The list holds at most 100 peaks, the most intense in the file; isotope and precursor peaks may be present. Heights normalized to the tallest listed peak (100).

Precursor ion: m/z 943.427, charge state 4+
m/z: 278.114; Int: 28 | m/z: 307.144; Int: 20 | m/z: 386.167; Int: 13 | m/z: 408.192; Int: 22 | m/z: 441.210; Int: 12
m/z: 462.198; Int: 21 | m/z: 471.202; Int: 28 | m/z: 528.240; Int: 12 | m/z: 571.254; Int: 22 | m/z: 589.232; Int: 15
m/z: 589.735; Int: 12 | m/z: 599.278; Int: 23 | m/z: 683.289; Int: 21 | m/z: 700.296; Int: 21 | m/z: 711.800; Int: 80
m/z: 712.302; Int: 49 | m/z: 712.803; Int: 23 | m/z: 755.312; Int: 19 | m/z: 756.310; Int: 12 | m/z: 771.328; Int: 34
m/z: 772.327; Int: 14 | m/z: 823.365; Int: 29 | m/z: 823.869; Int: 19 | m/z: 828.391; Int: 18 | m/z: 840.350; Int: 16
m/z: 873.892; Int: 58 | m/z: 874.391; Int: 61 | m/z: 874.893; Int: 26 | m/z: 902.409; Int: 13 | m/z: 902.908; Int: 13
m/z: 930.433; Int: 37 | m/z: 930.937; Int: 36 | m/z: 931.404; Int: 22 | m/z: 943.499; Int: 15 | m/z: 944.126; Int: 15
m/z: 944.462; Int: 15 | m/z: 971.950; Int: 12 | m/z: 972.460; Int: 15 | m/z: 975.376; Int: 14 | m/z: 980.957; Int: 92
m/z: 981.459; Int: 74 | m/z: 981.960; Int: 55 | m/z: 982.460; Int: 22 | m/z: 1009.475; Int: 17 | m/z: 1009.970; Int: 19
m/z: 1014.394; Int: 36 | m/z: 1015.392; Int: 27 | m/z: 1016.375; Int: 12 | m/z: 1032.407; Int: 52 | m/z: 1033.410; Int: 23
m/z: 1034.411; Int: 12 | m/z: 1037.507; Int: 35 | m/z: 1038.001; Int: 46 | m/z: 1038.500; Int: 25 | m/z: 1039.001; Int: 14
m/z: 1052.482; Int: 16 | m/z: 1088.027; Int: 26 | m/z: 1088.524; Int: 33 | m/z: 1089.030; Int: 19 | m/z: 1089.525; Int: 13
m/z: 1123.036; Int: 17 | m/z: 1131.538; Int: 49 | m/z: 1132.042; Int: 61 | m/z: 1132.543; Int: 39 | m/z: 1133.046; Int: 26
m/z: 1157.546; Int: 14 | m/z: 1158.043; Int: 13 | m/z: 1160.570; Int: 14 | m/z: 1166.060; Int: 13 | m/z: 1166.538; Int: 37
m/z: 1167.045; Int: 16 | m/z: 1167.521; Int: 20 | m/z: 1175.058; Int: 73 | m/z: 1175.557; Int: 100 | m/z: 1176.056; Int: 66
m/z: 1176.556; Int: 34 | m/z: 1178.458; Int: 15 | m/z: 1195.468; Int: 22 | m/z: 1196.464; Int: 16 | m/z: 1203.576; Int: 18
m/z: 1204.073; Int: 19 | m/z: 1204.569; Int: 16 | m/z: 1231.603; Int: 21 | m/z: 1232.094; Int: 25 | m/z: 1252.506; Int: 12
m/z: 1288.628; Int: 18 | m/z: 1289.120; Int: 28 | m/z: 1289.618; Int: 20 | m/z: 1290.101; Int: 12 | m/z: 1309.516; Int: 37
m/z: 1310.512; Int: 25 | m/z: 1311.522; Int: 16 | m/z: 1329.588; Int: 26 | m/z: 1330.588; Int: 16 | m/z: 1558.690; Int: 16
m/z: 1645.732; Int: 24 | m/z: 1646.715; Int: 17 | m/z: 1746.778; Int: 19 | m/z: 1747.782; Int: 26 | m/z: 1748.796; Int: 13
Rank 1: TPQNSAD(+57.02)C(+57.02)TYNLSSTLTLTSTQYNSHKEYTC(+57.02)K [70%]
Assigned peaks: 278.114 = YN internal, 307.144 = y2, 408.192 = y3, 441.210 = b4, 528.240 = b5, 571.254 = y4, 599.278 = b6, 700.296 = y5, 771.328 = b7, 772.327 = b7 isotope, 823.365 = y13^2, 823.869 = y13^2 isotope, 828.391 = y6, 873.892 = y14^2, 874.391 = y14^2 isotope, 874.893 = y14^2 2nd isotope, 930.433 = y15^2, 930.937 = y15^2 isotope, 971.950 = y16-H2O^2, 972.460 = y16-H2O^2 isotope, 980.957 = y16^2, 981.459 = y16^2 isotope, 981.960 = y16^2 2nd isotope, 982.460 = y16^2 3rd isotope, 1014.394 = b9-H2O, 1015.392 = b9-H2O isotope, 1032.407 = b9, 1033.410 = b9 isotope, 1034.411 = b9 2nd isotope, 1037.507 = y17^2, 1038.001 = y17^2 isotope, 1038.500 = y17^2 2nd isotope, 1039.001 = y17^2 3rd isotope, 1052.482 = y8, 1088.027 = y18^2, 1088.524 = y18^2 isotope, 1089.030 = y18^2 2nd isotope, 1089.525 = y18^2 3rd isotope, 1123.036 = y19-NH3^2, 1131.538 = y19^2, 1132.042 = y19^2 isotope, 1132.543 = y19^2 2nd isotope, 1133.046 = y19^2 3rd isotope, 1166.060 = y20-H2O^2, 1166.538 = y9, 1175.058 = y20^2, 1175.557 = y20^2 isotope, 1176.056 = y20^2 2nd isotope, 1176.556 = y20^2 3rd isotope, 1195.468 = b10, 1196.464 = b10 isotope, 1231.603 = y21^2, 1232.094 = y21^2 isotope, 1288.628 = y22^2, 1289.120 = y22^2 isotope, 1289.618 = y22^2 2nd isotope, 1309.516 = b11, 1310.512 = b11 isotope, 1311.522 = b11 2nd isotope, 1329.588 = y10, 1330.588 = y10 isotope, 1558.690 = y12, 1645.732 = y13, 1746.778 = y14, 1747.782 = y14 isotope, 1748.796 = y14 2nd isotope

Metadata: The sample originates from Homo sapiens. The protease used was trypsin. The measurements used Q Exactive as the mass spectrometer and HCD for fragmentation.